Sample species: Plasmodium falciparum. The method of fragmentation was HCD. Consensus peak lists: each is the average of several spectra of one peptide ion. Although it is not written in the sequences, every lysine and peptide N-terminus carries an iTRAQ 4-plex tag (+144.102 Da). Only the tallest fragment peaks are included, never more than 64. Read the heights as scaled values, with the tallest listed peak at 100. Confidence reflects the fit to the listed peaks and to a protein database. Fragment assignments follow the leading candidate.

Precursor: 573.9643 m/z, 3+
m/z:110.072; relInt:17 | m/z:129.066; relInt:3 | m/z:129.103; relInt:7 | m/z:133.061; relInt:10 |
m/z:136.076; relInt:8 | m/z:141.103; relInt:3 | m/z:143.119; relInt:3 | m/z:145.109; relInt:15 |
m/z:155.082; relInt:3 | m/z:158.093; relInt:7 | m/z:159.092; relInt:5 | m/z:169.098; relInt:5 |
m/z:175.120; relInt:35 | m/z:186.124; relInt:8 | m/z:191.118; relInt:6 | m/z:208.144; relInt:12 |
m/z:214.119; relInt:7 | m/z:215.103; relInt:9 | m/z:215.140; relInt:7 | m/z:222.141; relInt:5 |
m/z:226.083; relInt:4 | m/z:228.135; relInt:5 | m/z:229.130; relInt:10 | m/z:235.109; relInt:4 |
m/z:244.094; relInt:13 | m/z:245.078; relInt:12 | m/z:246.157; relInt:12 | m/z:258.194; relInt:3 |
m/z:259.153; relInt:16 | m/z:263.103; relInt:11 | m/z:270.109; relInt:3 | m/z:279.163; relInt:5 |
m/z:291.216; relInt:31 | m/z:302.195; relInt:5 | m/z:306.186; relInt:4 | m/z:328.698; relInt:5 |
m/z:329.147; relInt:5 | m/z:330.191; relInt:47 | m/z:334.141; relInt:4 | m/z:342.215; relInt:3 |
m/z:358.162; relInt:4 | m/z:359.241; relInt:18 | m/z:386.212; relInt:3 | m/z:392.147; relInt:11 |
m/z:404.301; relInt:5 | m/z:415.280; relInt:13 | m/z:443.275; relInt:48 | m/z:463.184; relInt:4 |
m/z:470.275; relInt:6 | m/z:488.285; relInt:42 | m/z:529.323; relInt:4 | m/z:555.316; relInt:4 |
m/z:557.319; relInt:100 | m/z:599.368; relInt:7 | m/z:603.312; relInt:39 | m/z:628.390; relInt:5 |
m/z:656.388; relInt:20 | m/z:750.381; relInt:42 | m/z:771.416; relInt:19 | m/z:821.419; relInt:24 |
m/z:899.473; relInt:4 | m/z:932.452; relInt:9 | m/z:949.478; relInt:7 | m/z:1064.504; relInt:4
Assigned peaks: y1 (175.12) | y2 (246.16) | y3 (359.24) | y4 (488.29) | y5 (603.31) | y6 (750.38) | y7 (821.42) | y8 (949.48) | y9 (1064.50) | b1 (259.15) | b2 (330.19) | b3 (443.28) | b4 (557.32) | b5 (656.39) | b6 (771.42) | b7 (899.47) | y1-17 (158.09) | y2-17 (229.13) | y3-17 (342.22) | y4-18 (470.28) | y8-17 (932.45) | a2 (302.20) | a3 (415.28) | a4 (529.32) | a5 (628.39) | int. NV-28 (186.12) | int. NV (214.12) | int. VD (215.10) | int. IN (228.14) | int. FD-28 (235.11) | int. DQ (244.09) | int. DE (245.08) | int. FD (263.10) | int. NVD (329.15) | int. AFD (334.14) | int. DEI (358.16) | int. FDE (392.15) | int. AFDE (463.18) | cleaved tag (145.11)
Sequences that fit:
1. NAINVDQAFDEIAR - 99%
Mods: only the fixed ones
Chemical formula: C71[13C]3H118N21[15N]O25
Calculated monoisotopic mass: 1718.8709 Da
Intensity explained: 79%
Backbone bonds with an ion: 13 of 13